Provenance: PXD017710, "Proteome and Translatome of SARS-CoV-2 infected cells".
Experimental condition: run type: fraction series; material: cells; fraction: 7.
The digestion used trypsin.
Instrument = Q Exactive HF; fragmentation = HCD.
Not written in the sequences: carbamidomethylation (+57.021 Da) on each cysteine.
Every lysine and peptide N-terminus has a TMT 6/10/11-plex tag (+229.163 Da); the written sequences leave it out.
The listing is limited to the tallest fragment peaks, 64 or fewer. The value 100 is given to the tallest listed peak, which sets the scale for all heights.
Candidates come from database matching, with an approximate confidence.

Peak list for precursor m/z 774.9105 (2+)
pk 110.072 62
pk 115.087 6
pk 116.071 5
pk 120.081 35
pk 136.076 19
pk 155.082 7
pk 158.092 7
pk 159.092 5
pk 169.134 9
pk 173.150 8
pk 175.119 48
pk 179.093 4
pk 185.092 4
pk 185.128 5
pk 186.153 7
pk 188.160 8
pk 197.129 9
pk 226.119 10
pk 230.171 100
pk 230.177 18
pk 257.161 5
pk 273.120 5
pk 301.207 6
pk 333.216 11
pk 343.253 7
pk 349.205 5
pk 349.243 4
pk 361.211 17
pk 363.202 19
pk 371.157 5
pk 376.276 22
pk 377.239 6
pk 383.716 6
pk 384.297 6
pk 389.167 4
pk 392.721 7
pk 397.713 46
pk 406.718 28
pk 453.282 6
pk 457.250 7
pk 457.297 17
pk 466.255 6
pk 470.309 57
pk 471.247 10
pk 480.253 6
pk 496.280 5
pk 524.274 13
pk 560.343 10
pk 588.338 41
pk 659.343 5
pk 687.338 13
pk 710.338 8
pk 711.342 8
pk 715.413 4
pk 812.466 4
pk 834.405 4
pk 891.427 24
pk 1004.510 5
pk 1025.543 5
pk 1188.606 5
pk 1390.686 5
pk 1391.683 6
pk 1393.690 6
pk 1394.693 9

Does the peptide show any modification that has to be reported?
None to report.

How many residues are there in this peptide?
11 residues.

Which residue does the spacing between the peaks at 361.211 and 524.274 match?
The residue mass of tyrosine (Y) is 163.063, which matches the gap of 163.063.

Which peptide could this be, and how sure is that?
MYYFGIAALDR
Match confidence: firm, 99%

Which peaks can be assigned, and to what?
120.081 → F immonium
136.076 → Y immonium
158.092 → y1-NH3
175.119 → y1
230.171 → intact tag
273.120 → y2-NH3
333.216 → a1
349.205 → y7-H2O++
361.211 → b1
496.280 → a2
524.274 → b2
659.343 → a3
687.338 → b3
715.413 → y7
834.405 → b4
891.427 → b5
1004.510 → b6
1025.543 → y9
1188.606 → y10

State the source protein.
CCR4-NOT transcription complex subunit 1 (CNOT1, A5YKK6), residues 950 to 960.

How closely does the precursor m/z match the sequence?
That is an error of +3.6 ppm, since the calculated m/z is 774.9077.

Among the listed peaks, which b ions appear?
b1, b2, b3, b4, b5 and b6.

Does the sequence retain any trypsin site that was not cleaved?
Zero missed sites.